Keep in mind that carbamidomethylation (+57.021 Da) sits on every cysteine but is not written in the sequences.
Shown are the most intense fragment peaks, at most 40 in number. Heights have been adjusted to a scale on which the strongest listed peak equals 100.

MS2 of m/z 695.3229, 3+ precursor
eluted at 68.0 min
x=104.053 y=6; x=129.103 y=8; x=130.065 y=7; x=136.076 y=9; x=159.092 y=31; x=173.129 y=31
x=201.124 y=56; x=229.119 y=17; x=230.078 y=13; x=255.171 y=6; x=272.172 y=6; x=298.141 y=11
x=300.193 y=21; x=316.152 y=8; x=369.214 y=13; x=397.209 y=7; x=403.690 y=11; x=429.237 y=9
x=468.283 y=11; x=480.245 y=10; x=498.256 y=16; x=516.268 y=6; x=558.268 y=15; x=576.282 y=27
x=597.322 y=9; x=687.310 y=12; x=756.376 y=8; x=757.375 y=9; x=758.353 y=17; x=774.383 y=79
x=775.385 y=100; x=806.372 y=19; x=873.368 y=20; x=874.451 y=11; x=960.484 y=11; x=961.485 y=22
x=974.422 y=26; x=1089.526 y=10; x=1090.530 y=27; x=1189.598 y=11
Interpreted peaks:
y7: 806.372
y7^2+: 403.690
y1-H2O: 129.103
y10-H2O^2+: 558.268
y12-NH3^2+: 687.310
Imm-M: 104.053
Imm-Y: 136.076
Possible identities: {"MGDVYKCPVDLPTATCEK": "toss-up"}
Measured neutral mass: 2082.947 Da
Probably co-isolated: SLVESVPTPSMNK, charge 2, m/z 694.86; its peaks: b2 201.124, b3 300.193, b4 429.237, b5 516.268, y5 576.282, y7 774.383, y9 960.484, y10 1089.526

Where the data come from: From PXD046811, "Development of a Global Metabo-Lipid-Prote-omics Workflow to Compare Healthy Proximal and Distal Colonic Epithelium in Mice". Source organism: Mus musculus. The sample: genotype: wild type; health: healthy. The sample was digested using trypsin. Precursors were fragmented using HCD; instrument: Q Exactive HF-X.